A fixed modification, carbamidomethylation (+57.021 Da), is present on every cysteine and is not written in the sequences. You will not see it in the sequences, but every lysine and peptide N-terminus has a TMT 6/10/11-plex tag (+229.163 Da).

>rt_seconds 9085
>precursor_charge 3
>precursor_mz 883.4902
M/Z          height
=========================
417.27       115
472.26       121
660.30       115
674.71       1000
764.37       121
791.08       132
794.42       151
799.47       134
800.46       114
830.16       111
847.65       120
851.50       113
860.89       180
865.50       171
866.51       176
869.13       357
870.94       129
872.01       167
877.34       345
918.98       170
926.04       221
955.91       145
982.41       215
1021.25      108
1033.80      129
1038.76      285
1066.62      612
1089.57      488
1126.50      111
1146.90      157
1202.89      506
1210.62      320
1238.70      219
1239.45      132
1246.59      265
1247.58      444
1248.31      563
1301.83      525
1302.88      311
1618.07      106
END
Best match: PACGFDLKPYLELLTPEAR
Estimated confidence: 99%
Next best: none in contention
Molecular formula: C116[13C]8H196N26[15N]2O33S; Precursor mass error: +1.4 ppm; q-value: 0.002; Measured neutral mass: 2647.449 Da
Assignments: y4 (472.26) | b8^2 (674.71) | y7 (799.47) | y12^2 (830.16) | b11^2 (860.89) | b6 (877.34) | b13^2 (982.41) | b14^2 (1038.76) | b15^2 (1089.57) | y17^2 (1126.50) | y11 (1301.83) | y11+i (1302.88)

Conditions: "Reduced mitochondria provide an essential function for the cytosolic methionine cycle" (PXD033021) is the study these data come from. Species sampled: Paratrimastix pyriformis. Recorded for this sample: material: cells; tmt channels: differential centrifugation subcellular fractions (LOPIT). enzyme=trypsin. Fragmentation: CID; instrument: Orbitrap Fusion. Expect fragment mass errors of up to 0.5 m/z.